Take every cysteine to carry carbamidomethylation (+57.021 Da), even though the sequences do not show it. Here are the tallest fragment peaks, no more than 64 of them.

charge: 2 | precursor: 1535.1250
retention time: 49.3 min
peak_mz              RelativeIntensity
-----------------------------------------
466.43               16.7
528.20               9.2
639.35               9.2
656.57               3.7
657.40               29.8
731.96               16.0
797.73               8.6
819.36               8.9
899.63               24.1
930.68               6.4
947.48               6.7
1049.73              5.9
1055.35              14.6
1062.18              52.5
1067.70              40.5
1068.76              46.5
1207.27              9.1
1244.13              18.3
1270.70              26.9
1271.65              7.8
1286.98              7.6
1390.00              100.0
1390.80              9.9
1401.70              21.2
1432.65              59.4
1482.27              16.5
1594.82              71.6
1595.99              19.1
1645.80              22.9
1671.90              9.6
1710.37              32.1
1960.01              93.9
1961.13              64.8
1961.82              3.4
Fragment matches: none made
Plausible peptides: unknown

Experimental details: Taxonomy: Homo sapiens. Plasma immunodepleted of 14 abundant proteins (MARS-14), acetone precipitated, S-Trap trypsin digestion; nanoLC (125 min gradient, C18) on Orbitrap Elite, label-free quantification with MaxQuant. Sample details: material: blood plasma, immunodepleted of 14 abundant proteins. Proteins were subjected to digestion with trypsin. The mass spectrometer used was LTQ Orbitrap Elite, with CID as the fragmentation method. Fragment m/z values are accurate only to about 0.5.